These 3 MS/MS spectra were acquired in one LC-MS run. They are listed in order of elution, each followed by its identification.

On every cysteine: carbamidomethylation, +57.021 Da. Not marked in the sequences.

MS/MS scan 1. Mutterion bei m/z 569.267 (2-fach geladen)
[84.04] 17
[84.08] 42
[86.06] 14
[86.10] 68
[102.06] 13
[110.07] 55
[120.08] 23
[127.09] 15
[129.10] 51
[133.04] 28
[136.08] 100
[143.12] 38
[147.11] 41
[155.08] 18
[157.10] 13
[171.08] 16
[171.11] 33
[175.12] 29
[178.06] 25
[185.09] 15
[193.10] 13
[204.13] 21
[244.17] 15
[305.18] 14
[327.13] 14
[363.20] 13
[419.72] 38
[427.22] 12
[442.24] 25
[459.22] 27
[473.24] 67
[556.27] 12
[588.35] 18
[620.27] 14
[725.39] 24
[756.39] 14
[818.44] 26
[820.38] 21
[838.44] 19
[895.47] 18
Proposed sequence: YGPSLM[Oxidation]PGGDK
Confidence: very strong, 99%
Molecular formula: C49H76N12O17S
Bond coverage: 5 of 10
Precursor neutral mass: 1136.519 Da
Stretches of unproven order: Y1-G2, S4-L5, P7-D10
Annotation:
imm K-NH3	84.08
imm L/I	86.10
y1-H2O+	129.10
imm Y	136.08
y1+	147.11
a2+	193.10
internal-PGGD	327.13
y9-CH4SO++	427.22
y9++	459.22
y5+	473.24
y6+	620.27
y8-CH4SO+	756.39
y8+	820.38

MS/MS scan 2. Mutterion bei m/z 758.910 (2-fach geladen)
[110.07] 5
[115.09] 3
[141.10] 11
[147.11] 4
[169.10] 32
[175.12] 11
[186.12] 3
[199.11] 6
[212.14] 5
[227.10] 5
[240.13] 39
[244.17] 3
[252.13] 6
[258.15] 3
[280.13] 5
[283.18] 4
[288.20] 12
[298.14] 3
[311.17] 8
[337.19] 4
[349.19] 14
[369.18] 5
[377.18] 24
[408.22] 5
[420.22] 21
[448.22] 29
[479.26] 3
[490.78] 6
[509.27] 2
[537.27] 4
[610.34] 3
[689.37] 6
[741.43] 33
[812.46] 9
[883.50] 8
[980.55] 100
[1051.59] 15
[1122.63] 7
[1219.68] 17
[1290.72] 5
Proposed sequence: EPAPAAPAAPAGVEIR
Confidence: very strong, 99%
Molecular formula: C67H109N19O21
Bond coverage: 10 of 15
Precursor neutral mass: 1515.805 Da
Stretches of unproven order: E1-P2, P10-E14
Annotation:
internal-PA-CO	141.10
internal-PA	169.10
y1+	175.12
a2+	199.11
b2+	227.10
internal-APA	240.13
b3-H2O+	280.13
y2+	288.20
b3+	298.14
internal-APAA	311.17
internal-PAPA	337.19
b4-H2O+	377.18
internal-PAPAA	408.22
b5-H2O+	448.22
internal-PAAPAA	479.26
y10++	490.78
a6+	509.27
b6+	537.27
y13++	610.34
y7+	741.43
y8+	812.46
y9+	883.50
y10+	980.55
y11+	1051.59
y12+	1122.63
y13+	1219.68
y14+	1290.72

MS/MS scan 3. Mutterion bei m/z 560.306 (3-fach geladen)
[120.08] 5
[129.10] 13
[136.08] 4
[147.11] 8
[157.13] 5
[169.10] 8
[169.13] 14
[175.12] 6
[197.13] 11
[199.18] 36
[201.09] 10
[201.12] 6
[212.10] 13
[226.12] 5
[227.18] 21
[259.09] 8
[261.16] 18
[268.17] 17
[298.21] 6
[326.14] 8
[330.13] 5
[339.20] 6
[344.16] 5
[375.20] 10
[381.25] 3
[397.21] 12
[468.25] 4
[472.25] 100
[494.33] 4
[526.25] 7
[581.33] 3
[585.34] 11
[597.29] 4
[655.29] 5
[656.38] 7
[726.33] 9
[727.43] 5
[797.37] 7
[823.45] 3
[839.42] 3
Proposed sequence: LIAPVAEEEAAIPNNK
Confidence: very strong, 99%
Molecular formula: C74H123N19O25
Bond coverage: 9 of 15
Precursor neutral mass: 1677.896 Da
Stretches of unproven order: P4-V5, A6-E8, E9-A11
Annotation:
y1-H2O+	129.10
y1+	147.11
internal-AP	169.10
internal-PV-CO	169.13
internal-PV	197.13
a2+	199.18
internal-AE	201.09
internal-PN	212.10
b2+	227.18
internal-EE	259.09
y2+	261.16
internal-APV	268.17
b3+	298.21
internal-PNN	326.14
internal-AEE	330.13
internal-APVA	339.20
y3+	375.20
internal-IAPV	381.25
internal-PVAE	397.21
y4+	472.25
b5+	494.33
internal-PVAEE	526.25
y5+	585.34
internal-PVAEEE	655.29
b8+	823.45

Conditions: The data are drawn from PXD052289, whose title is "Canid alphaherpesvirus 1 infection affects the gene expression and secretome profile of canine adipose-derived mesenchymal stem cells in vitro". The biological material was derived from Canis lupus familiaris. The study asks how infection with canid alphaherpesvirus 1 changes canine adipose-derived mesenchymal stem cells. Cells from six donor dogs were left uninfected or infected, and the proteins they secreted into serum-free medium over 48 hours were profiled by label-free LC-MS/MS. Experimental condition: material: secretome (conditioned medium) of adipose-derived mesenchymal stem cells; medium: DMEM low glucose. Protease for the digest: trypsin. What were the spectra measured on? Q Exactive Plus.